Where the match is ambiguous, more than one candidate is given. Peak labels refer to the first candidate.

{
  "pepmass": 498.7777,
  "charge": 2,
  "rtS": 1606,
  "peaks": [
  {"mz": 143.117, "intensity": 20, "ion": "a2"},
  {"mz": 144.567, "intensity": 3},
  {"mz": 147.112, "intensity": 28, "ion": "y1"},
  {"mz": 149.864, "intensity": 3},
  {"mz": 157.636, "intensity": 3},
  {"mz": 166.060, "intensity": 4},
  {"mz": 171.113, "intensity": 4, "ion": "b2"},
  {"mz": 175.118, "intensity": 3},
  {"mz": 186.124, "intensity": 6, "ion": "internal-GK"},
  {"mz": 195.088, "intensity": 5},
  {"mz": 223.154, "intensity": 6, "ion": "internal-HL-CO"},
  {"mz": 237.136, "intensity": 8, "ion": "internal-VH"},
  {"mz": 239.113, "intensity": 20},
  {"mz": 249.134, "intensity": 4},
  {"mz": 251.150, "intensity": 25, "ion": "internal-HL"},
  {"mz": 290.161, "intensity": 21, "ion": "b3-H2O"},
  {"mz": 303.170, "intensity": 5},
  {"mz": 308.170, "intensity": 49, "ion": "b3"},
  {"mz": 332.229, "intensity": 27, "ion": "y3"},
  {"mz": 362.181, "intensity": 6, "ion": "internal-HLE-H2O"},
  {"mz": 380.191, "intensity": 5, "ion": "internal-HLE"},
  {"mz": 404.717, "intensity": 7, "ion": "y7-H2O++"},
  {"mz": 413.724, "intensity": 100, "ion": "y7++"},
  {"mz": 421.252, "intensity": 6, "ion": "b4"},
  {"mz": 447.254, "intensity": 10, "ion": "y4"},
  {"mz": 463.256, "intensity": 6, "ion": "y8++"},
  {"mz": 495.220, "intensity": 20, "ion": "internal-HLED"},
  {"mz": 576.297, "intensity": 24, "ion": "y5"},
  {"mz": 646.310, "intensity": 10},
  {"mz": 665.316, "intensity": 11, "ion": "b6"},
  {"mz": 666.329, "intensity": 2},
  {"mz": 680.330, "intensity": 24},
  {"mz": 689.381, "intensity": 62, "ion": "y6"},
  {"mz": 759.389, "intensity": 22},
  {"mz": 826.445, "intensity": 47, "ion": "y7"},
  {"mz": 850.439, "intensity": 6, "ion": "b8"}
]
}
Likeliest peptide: AVHLEDGKK
Chance of being right: 99%
Molecular formula: C43H73N13O14; Calculated monoisotopic mass: 995.5400 Da; Neutral mass: 995.541 Da

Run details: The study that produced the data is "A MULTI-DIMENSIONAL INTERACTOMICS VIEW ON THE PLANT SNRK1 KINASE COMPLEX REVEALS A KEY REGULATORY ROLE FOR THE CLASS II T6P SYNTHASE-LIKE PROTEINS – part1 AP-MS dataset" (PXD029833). Origin (species): Arabidopsis thaliana. Enzyme: trypsin.